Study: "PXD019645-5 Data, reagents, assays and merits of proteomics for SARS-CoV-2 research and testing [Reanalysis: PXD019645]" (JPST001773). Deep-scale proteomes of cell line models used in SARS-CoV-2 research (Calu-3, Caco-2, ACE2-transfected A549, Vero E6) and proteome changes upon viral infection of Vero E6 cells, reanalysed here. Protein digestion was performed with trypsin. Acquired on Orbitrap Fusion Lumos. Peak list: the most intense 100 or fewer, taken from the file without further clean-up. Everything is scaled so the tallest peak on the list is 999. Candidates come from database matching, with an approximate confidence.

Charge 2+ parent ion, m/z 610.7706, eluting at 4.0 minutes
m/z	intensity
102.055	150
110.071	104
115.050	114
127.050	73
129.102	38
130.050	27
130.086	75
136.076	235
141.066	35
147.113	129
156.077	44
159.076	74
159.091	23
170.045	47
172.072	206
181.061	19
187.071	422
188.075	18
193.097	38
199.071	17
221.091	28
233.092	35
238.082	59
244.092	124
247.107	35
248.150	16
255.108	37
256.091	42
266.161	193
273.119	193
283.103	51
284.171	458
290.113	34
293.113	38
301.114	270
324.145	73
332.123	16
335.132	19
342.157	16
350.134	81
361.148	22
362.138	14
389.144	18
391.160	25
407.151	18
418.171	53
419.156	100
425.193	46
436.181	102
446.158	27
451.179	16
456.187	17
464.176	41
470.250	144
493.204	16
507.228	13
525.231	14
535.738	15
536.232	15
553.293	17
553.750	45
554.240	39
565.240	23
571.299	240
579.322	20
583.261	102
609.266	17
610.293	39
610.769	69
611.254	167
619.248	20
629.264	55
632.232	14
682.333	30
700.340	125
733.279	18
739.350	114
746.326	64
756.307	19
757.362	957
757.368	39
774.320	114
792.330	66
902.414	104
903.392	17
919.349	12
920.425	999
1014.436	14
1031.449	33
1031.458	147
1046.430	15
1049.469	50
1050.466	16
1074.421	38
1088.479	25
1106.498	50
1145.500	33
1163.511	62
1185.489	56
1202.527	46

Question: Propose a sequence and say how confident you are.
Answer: GGGEYGETWHK - confident, 99%

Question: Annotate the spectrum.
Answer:
* 147.113 = y1
* 284.171 = y2
* 470.250 = y3
* 571.299 = y4
* 700.340 = y5
* 757.362 = y6
* 920.425 = y7
* 1049.469 = y8
* 1106.498 = y9
* 553.750 = y9²⁺
* 1163.511 = y10
* 115.050 = b2
* 172.072 = b3
* 301.114 = b4
* 464.176 = b5
* 1074.421 = b10
* 129.102 = y1-H2O
* 130.086 = y1-NH3
* 266.161 = y2-H2O
* 553.293 = y4-H2O
* 682.333 = y5-H2O
* 342.157 = y5-NH3²⁺
* 739.350 = y6-H2O
* 902.414 = y7-H2O
* 903.392 = y7-NH3
* 1031.458 = y8-H2O
* 1088.479 = y9-H2O
* 1145.500 = y10-H2O
* 283.103 = b4-H2O
* 632.232 = b7-H2O
* 733.279 = b8-H2O
* 919.349 = b9-H2O
* 273.119 = a4
* 436.181 = a5
* 1046.430 = a10
* 610.769 = p²⁺
* 159.076 = int(GE-CO)
* 187.071 = int(GE)
* 193.097 = int(YG-CO)
* 221.091 = int(YG)
* 244.092 = int(GGE)
* 293.113 = int(EY)
* 324.145 = int(WH)
* 332.123 = int(GEY-H2O)
* 350.134 = int(GEY)
* 425.193 = int(TWH)
* 451.179 = int(YGET)
* 102.055 = imm. E
* 110.071 = imm. H
* 136.076 = imm. Y
* 159.091 = imm. W
* 188.075 = int(GE) M+1
* 1050.466 = y8 M+1